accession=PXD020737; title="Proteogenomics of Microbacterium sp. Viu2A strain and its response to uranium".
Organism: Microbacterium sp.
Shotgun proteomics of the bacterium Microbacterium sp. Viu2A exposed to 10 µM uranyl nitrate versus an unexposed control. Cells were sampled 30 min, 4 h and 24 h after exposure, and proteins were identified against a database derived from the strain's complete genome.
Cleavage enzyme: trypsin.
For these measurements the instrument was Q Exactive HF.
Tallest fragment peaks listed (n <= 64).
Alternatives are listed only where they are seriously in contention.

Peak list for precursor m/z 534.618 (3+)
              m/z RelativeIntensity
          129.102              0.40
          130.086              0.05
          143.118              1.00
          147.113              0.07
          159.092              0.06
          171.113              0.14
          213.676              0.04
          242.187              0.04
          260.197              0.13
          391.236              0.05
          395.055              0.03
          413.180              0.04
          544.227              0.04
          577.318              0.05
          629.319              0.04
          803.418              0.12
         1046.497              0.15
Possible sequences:
* GISGLKNEPEWMLK: very strong, 99%
Formula: C72H116N18O21S
Monoisotopic mass: 1600.8283 Da
Intensity explained: 95%
Cleavages seen: 7 of 13
Measured neutral mass: 1600.832 Da
Fragment ions: 147.113 (y1), 260.197 (y2), 391.236 (y3), 577.318 (y4), 803.418 (y6), 1046.497 (y8), 171.113 (b2), 129.102 (y1-H2O), 130.086 (y1-NH3), 242.187 (y2-H2O), 143.118 (a2), 413.180 (int PEW), 544.227 (int PEWM), 159.092 (imm(W))